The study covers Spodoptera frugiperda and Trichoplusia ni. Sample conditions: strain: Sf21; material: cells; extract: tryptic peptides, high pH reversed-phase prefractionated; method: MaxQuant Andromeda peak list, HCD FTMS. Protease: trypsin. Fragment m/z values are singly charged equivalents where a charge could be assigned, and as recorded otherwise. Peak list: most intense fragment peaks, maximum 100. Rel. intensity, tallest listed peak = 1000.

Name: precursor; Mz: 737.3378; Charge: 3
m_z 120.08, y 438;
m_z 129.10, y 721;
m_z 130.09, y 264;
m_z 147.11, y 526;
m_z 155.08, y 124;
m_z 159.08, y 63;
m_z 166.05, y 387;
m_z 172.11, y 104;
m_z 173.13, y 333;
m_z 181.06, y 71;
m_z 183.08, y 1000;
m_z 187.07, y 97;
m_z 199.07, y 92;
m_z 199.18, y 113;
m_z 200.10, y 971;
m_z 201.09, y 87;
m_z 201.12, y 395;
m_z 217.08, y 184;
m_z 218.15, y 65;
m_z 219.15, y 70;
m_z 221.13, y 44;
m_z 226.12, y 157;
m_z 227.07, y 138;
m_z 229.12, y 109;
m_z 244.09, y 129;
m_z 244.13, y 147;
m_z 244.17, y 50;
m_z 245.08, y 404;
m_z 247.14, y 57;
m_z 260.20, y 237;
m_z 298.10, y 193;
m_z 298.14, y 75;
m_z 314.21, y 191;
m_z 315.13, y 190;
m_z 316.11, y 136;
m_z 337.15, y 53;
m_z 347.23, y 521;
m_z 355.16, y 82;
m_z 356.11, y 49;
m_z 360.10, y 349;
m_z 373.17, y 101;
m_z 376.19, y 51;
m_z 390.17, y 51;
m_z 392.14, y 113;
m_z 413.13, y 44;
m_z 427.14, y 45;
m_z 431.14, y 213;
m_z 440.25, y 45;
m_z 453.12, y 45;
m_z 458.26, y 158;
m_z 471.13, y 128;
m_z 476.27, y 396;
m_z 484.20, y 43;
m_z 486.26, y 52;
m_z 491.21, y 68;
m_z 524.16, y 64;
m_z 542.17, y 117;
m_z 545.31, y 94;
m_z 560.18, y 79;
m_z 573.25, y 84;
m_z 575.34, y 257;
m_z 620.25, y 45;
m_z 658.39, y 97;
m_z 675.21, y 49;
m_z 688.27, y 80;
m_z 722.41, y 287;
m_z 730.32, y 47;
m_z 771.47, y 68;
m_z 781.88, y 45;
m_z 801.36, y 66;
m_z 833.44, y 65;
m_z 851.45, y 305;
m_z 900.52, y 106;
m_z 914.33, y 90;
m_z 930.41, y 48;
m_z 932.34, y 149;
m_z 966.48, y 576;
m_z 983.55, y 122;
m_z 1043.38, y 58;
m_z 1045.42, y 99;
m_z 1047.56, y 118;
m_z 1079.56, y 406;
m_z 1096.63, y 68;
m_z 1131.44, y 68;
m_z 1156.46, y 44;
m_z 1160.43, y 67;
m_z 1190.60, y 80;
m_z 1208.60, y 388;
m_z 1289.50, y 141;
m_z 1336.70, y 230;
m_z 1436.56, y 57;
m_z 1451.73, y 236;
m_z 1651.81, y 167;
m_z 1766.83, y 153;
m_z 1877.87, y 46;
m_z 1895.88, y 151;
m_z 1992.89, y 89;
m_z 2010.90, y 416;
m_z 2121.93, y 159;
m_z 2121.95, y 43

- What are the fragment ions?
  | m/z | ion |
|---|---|
| 147.11 | y1 +K |
| 260.20 | y2 +L |
| 347.23 | y3 +S |
| 476.27 | y4 +E |
| 575.34 | y5 +V |
| 722.41 | y6 +F |
| 851.45 | y7 +E |
| 966.48 | y8 +D |
| 1079.56 | y9 +I |
| 1208.60 | y10 +E |
| 1336.70 | y11 +K |
| 1451.73 | y12 +D |
| 1651.81 | y14 +AE |
| 1766.83 | y15 +D |
| 1895.88 | y16 +E |
| 2010.90 | y17 +D |
| 200.10 | b2 +AQ |
| 315.13 | b3 +D |
| 1131.44 | b10 |
| 129.10 | y1-H2O |
| 130.09 | y1-NH3 |
| 458.26 | y4-H2O |
| 833.44 | y7-H2O |
| 1190.60 | y10-H2O |
| 781.88 | y13-H2O^2+ |
| 1877.87 | y16-H2O |
| 1992.89 | y17-H2O |
| 2121.93 | y18-NH3 |
| 183.08 | b2-NH3 |
| 298.10 | b3-NH3 |
| 427.14 | b4-NH3 |
| 542.17 | b5-NH3 |
| 172.11 | a2 |
| 159.08 | int. DA-CO |
| 173.13 | int. SL-CO |
| 187.07 | int. DA |
| 199.07 | int. ES-H2O |
| 201.09 | int. AE |
| 201.12 | int. SL |
| 217.08 | int. ES |
| 219.15 | int. FV-CO |
| 227.07 | int. DE-H2O |
| 229.12 | int. ID |
| 244.09 | int. QD |
| 244.13 | int. DK |
| 245.08 | int. DE |
| 247.14 | int. FV |
| 316.11 | int. EDA |
| 355.16 | int. EDK-H2O |
| 360.10 | int. DED |
| 373.17 | int. EDK |
| 376.19 | int. EFV |
| 392.14 | int. DEF |
| 431.14 | int. DEDA |
| 486.26 | int. DKEI |
| 491.21 | int. DEFV |
| 120.08 | imm(F) |

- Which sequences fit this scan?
  AQDEDAEDKEIDEFVESLK
P(correct): 99%

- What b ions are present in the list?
  b2, b3 and b10.